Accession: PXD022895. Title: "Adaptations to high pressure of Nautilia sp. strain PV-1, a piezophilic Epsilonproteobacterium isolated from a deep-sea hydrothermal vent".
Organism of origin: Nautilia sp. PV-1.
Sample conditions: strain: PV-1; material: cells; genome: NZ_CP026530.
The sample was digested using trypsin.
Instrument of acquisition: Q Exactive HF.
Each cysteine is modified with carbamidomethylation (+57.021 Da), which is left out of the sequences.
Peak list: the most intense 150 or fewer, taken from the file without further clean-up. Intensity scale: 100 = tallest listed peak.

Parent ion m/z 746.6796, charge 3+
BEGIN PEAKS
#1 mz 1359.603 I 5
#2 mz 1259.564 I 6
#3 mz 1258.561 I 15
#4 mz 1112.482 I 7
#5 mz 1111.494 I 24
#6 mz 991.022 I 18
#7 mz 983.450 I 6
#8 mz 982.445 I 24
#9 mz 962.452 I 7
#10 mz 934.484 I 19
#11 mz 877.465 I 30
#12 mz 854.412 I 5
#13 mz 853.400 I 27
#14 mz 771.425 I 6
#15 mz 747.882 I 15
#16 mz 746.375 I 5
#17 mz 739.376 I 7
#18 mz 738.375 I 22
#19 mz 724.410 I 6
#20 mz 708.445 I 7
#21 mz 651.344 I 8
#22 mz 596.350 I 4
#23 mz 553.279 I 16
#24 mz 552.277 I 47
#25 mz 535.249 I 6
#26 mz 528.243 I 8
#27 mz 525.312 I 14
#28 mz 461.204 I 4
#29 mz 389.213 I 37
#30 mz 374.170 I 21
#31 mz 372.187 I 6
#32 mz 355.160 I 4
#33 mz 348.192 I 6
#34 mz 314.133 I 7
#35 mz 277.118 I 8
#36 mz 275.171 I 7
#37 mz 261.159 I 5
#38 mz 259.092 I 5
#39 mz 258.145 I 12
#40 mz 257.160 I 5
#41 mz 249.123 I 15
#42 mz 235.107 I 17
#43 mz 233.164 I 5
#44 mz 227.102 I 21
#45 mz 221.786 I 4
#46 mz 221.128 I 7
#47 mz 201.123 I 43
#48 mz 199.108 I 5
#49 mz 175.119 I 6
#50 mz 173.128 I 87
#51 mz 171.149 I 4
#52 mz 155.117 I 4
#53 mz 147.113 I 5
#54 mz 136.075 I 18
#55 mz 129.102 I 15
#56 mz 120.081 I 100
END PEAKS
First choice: SLFSPEFATFEEDSVYNQK
Assignment confidence: 0.99
Lower-ranked matches: -
Theoretical neutral mass: 2237.0164 Da | Matched intensity: 81% | Measured neutral mass: 2237.017 Da
Identified fragments: 120.081: imm. F, 129.102: y1-H2O, 136.075: imm. Y, 147.113: y1, 173.128: a2, 199.108: internal-PE-CO, 201.123: b2, 221.128: internal-TF-CO, 227.102: internal-PE, 233.164: internal-LF-CO, 235.107: internal-FS, 249.123: internal-TF, 257.160: y2-H2O, 258.145: y2-NH3, 259.092: internal-EE, 261.159: internal-LF, 275.171: y2, 277.118: internal-EF, 314.133: internal-SPE, 348.192: b3, 372.187: y3-NH3, 374.170: internal-PEF, 389.213: y3, 461.204: internal-FSPE, 535.249: y4-NH3, 552.277: y4, 553.279: y4 M+1, 651.344: y5, 738.375: y6, 739.376: y6 M+1, 853.400: y7, 962.452: b9-H2O, 982.445: y8, 983.450: y8 M+1, 1111.494: y9, 1258.561: y10, 1259.564: y10 M+1, 1359.603: y11